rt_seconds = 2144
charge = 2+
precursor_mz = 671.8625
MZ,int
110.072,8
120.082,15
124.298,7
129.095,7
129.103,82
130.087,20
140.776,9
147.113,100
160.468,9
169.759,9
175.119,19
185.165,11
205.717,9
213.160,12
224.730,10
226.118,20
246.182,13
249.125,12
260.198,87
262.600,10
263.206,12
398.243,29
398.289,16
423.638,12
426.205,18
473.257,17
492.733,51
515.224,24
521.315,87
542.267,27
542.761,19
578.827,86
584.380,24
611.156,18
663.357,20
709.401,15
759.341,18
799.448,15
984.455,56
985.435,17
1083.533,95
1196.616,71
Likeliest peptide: ADDGRPFPQVIK, probability 90%
Error: +4.7 ppm; Share of listed intensity explained: 73%; Order not shown by the fragments: A1-D2, G4-R5, P6-F7, P8-Q9
Assigned peaks:
mz,ion
120.08,imm. F
129.10,y1-H2O+
130.09,y1-NH3+
147.11,y1+
185.17,int. VI-CO
213.16,int. VI
226.12,int. PQ
260.20,y2+
492.73,b9++
515.22,b5+
521.32,y9++
542.27,b10++
578.83,y10++
584.38,y5+
759.34,b7+
984.46,b9+
1083.53,b10+
1196.62,b11+

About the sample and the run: Derived from Homo sapiens. Fragmentation was done with HCD.